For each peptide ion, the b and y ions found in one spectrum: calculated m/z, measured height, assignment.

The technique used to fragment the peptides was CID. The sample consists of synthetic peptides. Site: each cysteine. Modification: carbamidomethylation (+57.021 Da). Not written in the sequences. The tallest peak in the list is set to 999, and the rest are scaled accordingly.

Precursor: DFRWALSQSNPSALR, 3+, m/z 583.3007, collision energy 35
175.12  30 [y1]
263.10  10 [b2]
272.17  250 [y5++]
288.20  30 [y2]
329.19  60 [y6++]
338.66  20 [b5++]
359.24  50 [y3]
372.70  40 [y7++]
395.21  90 [b6++]
419.20  60 [b3]
436.73  60 [y8++]
438.72  90 [b7++]
446.27  100 [y4]
480.25  240 [y9++]
502.75  270 [b8++]
536.79  50 [y10++]
543.32  999 [y5]
546.27  300 [b9++]
572.31  749 [y11++]
603.29  619 [b10++]
605.28  40 [b4]
651.81  60 [b11++]
657.37  260 [y6]
665.35  60 [y12++]
676.32  120 [b5]
695.33  70 [b12++]
730.85  60 [b13++]
743.40  40 [y13++]
744.40  320 [y7]
787.39  100 [b14++]
789.40  310 [b6]
816.93  20 [y14++]
872.46  50 [y8]
876.44  90 [b7]
959.49  30 [y9]
1004.49  50 [b8]
1091.53  20 [b9]
1205.57  50 [b10]

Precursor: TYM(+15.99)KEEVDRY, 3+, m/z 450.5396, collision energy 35
182.08  110 [y1]
265.12  80 [b2]
276.64  30 [y4++]
335.15  10 [b5++]
338.18  60 [y2]
399.67  50 [b6++]
405.69  20 [y6++]
469.73  60 [y7++]
543.25  999 [y8++]
552.28  80 [y4]
584.77  170 [b9++]
624.78  190 [y9++]
681.32  30 [y5]
798.33  20 [b6]
810.36  10 [y6]

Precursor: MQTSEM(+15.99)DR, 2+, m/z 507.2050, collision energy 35
175.12  30 [y1]
260.11  360 [b2]
290.15  20 [y2]
361.15  90 [b3]
377.66  20 [y6++]
437.18  40 [y3]
441.68  110 [y7++]
448.19  30 [b4]
566.22  40 [y4]
577.23  20 [b5]
653.26  210 [y5]
754.30  999 [y6]
839.29  20 [b7]
882.36  50 [y7]

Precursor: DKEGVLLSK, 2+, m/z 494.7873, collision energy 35
147.11  46 [y1]
215.60  23 [b4++]
234.14  163 [y2]
244.13  232 [b2]
347.23  139 [y3]
373.17  186 [b3]
421.73  46 [b8++]
430.19  93 [b4]
437.27  813 [y8++]
460.31  163 [y4]
529.26  70 [b5]
559.38  70 [y5]
616.40  534 [y6]
642.35  70 [b6]
745.45  999 [y7]
755.43  139 [b7]
842.46  139 [b8]

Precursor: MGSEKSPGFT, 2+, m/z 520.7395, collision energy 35
189.07  80 [b2]
267.13  60 [y2]
276.10  70 [b3]
310.64  10 [b6++]
324.16  10 [y3]
359.17  10 [b7++]
383.19  20 [y7++]
405.14  140 [b4]
421.21  310 [y4]
426.71  130 [y8++]
455.22  50 [y9++]
461.21  999 [b9++]
508.24  90 [y5]
533.24  50 [b5]
620.27  270 [b6]
636.34  260 [y6]
717.32  30 [b7]
765.38  150 [y7]
774.35  160 [b8]
852.41  270 [y8]
909.43  390 [y9]
921.41  589 [b9]

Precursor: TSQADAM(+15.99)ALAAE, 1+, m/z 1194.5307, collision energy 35
403.22  28 [y4]
474.26  69 [y5]
503.21  28 [b5]
574.25  28 [b6]
621.29  69 [y6]
692.33  55 [y7]
721.28  55 [b7]
792.32  125 [b8]
807.36  28 [y8]
878.39  28 [y9]
905.40  389 [b9]
976.44  666 [b10]
1047.48  999 [b11]

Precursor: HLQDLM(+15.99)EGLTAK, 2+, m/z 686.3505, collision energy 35
218.15  31 [y2]
251.15  593 [b2]
319.20  125 [y3]
379.21  62 [b3]
489.30  219 [y5]
494.24  281 [b4]
577.78  62 [b10++]
607.32  94 [b5]
618.35  250 [y6]
754.36  62 [b6]
765.38  125 [y7]
878.47  312 [y8]
883.40  156 [b7]
940.42  94 [b8]
993.49  406 [y9]
1053.50  187 [b9]
1121.55  999 [y10]
1154.55  94 [b10]
1225.59  94 [b11]
1234.63  219 [y11]

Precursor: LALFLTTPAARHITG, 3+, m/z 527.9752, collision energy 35
185.13  151 [b2]
298.21  105 [b3]
411.73  70 [y8++]
445.28  93 [b4]
462.26  105 [y9++]
512.78  244 [y10++]
558.36  81 [b5]
569.32  453 [y11++]
642.86  593 [y12++]
646.88  23 [b12++]
659.41  12 [b6]
699.40  999 [y13++]
703.42  23 [b13++]
734.92  256 [y14++]
822.46  35 [y8]

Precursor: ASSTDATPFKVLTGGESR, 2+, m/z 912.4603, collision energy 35
262.15  20 [y2]
391.19  20 [y3]
462.18  20 [b5]
473.77  20 [y9++]
505.24  80 [y5]
595.83  80 [y11++]
606.28  130 [y6]
634.27  30 [b7]
646.35  40 [y12++]
681.87  150 [y13++]
719.37  300 [y7]
739.39  50 [y14++]
789.91  50 [y15++]
818.44  240 [y8]
833.43  100 [y16++]
876.94  30 [y17++]
878.39  10 [b9]
946.53  90 [y9]
1006.48  20 [b10]
1093.60  50 [y10]
1105.55  90 [b11]
1190.65  999 [y11]
1218.64  60 [b12]
1291.70  160 [y12]
1319.68  30 [b13]
1362.74  80 [y13]
1477.76  30 [y14]
1562.77  70 [b16]

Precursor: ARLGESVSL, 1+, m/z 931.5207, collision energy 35
398.25  150 [b4]
527.29  999 [b5]
614.33  200 [b6]
704.38  100 [y7]
713.39  250 [b7]
800.43  500 [b8]
860.48  50 [y8]

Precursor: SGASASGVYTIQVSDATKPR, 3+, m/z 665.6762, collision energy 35
216.10  20 [b3]
303.13  20 [b4]
374.17  40 [b5]
461.20  30 [b6]
501.31  10 [y4]
557.81  20 [y10++]
608.34  30 [y11++]
617.29  60 [b8]
689.87  110 [y12++]
739.40  60 [y13++]
767.91  529 [y14++]
774.41  10 [y7]
811.43  999 [y15++]
846.95  490 [y16++]
881.40  90 [b10]
890.47  669 [y17++]
925.98  110 [y18++]
954.49  20 [y19++]

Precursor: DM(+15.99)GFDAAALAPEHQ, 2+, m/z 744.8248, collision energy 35
263.07  10 [b2]
284.14  60 [y2]
320.09  10 [b3]
467.16  20 [b4]
510.23  999 [y4]
511.75  190 [y10++]
581.27  639 [y5]
582.19  180 [b5]
653.22  60 [b6]
671.79  20 [b13++]
687.31  20 [y13++]
694.35  200 [y6]
724.26  110 [b7]
765.39  200 [y7]
795.30  130 [b8]
836.43  110 [y8]
907.46  70 [y9]
908.38  440 [b9]
979.42  799 [b10]
1022.49  90 [y10]
1226.58  50 [y12]
1342.57  10 [b13]

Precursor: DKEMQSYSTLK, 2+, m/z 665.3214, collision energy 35
244.13  118 [b2]
260.20  47 [y2]
361.24  59 [y3]
373.17  212 [b3]
413.72  24 [y7++]
441.69  12 [b7++]
448.28  329 [y4]
485.20  12 [b8++]
504.21  153 [b4]
592.27  24 [b10++]
607.81  940 [y10++]
611.34  212 [y5]
632.27  176 [b5]
698.37  529 [y6]
719.30  71 [b6]
826.43  341 [y7]
882.37  176 [b7]
957.47  976 [y8]
969.40  47 [b8]
1070.45  82 [b9]
1086.51  999 [y9]
1183.53  188 [b10]

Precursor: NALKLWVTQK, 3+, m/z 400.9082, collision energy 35
186.09  90 [b2]
188.61  10 [y3++]
238.15  30 [y4++]
299.17  10 [b3]
331.19  20 [y5++]
363.72  20 [b6++]
376.22  280 [y3]
387.73  10 [y6++]
451.78  90 [y7++]
475.29  60 [y4]
508.32  999 [y8++]
527.81  10 [b9++]
543.84  90 [y9++]